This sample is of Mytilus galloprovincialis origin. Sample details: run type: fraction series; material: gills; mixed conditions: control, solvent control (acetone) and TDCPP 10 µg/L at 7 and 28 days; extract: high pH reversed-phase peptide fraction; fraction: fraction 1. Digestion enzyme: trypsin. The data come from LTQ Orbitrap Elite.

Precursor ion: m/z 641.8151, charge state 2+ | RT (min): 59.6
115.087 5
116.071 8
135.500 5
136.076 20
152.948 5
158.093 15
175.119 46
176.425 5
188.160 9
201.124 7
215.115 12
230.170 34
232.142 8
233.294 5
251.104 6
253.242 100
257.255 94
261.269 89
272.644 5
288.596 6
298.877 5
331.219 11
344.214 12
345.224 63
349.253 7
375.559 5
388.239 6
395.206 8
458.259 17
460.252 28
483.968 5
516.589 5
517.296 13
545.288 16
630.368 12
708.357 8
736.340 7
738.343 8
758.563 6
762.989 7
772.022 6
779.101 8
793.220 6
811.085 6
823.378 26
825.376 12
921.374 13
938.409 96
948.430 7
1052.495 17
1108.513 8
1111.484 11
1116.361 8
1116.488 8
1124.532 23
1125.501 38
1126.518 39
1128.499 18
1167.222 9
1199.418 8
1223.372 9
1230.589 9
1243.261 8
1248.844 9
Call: (+229.16)-NNSYDDIGR - confident, 99%
Monoisotopic mass: 1281.6152 Da | Mass error: +0.3 ppm | Matched intensity: 40% | Bonds covered: 8 of 8 | Source protein: Uncharacterized protein (MGAL_10B080878, A0A8B6C591) | Location: 391-399 | Order not fixed by the main ion series: none
Labelled peaks:
136.08 immonium Y
158.09 y1-NH3
175.12 y1
215.12 y2-NH3
230.17 cleaved tag
232.14 y2
344.21 b1
345.22 y3
458.26 b2
460.25 y4
517.30 a3
545.29 b3
708.36 b4
738.34 y6
823.38 b5
825.38 y7
921.37 b6-NH3
938.41 b6
1108.51 b8